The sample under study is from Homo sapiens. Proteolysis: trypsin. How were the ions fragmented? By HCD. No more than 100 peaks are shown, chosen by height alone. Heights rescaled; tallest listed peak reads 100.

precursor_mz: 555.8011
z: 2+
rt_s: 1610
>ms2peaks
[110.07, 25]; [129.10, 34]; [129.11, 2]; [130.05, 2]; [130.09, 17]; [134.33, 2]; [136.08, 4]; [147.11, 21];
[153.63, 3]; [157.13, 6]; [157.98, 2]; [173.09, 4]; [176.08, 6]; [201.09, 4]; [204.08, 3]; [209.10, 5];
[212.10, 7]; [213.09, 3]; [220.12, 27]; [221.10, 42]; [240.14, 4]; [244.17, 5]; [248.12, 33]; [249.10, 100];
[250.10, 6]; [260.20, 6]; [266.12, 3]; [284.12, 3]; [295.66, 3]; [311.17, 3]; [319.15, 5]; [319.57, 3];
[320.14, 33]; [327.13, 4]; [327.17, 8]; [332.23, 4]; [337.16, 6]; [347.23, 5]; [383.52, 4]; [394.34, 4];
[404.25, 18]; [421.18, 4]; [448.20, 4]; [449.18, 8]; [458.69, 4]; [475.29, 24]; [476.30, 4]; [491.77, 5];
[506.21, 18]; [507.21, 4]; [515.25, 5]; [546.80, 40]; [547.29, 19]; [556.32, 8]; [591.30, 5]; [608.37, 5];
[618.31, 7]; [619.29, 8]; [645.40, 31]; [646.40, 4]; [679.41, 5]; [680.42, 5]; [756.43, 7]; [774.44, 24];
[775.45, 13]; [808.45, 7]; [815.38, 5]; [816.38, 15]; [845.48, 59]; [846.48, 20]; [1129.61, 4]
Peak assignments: y1 +K 147.11, y2 +L 260.20, y3 +S 347.23, y4 +G 404.25, y5 +A 475.29, y7 +GI 645.40, y8 +E 774.44, y9 +A 845.48, y10^2 +H 491.77, b2 +QH 266.12, b3 +A 337.16, y1-H2O 129.10, y1-NH3 130.09, y8-H2O 756.43, b2-H2O 248.12, b2-NH3 249.10, b3-H2O 319.15, b3-NH3 320.14, b4-H2O 448.20, b4-NH3 449.18, b5-NH3 506.21, b6-H2O 618.31, b6-NH3 619.29, p-H2O^2 546.80, int(AE-CO) 173.09, int(AE) 201.09, int(HA) 209.10, immonium H 110.07, b2-NH3 M+1 250.10, y5 M+1 476.30, b5-NH3 M+1 507.21, p-H2O^2 M+1 547.29, y8 M+1 775.45, y9 M+1 846.48
ID: QHAEGIAGSLK (confidence 0.99)
Modified residues: none | Elemental formula: C47H79N15O16 | Theoretical neutral mass: 1109.5829 Da | Error: +4.3 ppm | Protein match: Protein Jumonji (JARID2, Q92833) | Protein positions: 47-57 | Taxon: Homo sapiens | Residues the ladder does not order: G5-I6